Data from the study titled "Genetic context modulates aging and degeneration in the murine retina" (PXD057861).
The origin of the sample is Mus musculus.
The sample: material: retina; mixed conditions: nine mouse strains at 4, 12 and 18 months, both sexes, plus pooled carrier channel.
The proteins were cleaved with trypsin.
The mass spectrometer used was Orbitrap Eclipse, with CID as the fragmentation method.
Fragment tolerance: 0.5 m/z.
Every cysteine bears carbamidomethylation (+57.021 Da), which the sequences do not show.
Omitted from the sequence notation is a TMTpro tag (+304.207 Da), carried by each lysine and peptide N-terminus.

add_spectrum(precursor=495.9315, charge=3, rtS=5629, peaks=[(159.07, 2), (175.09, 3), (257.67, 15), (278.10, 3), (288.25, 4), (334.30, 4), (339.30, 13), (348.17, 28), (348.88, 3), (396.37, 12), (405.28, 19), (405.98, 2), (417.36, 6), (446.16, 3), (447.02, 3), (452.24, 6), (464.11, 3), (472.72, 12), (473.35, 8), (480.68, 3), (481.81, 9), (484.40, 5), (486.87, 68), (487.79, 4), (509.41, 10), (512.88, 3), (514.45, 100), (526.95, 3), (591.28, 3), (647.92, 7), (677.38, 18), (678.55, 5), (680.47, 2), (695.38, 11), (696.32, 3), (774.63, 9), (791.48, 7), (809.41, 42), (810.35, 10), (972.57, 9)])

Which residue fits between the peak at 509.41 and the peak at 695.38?
With a residue mass of 186.08, tryptophan (W) matches the gap of 185.97.

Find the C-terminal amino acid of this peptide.
Residue: arginine (R).

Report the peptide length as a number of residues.
The peptide is 9 residues long.

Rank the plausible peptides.
FGWNYPEIR [99%]

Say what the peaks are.
159.07,imm W
175.09,y1
257.67,y4²⁺
288.25,y2
339.30,y5²⁺
348.17,b3²⁺
396.37,y6²⁺ or b4-H2O²⁺
405.28,b4²⁺
417.36,y3
452.24,b1
486.87,b5²⁺
509.41,b2
514.45,y4
677.38,y5
678.55,y5 13C
695.38,b3
696.32,b3 13C
809.41,b4
810.35,b4 13C
972.57,b5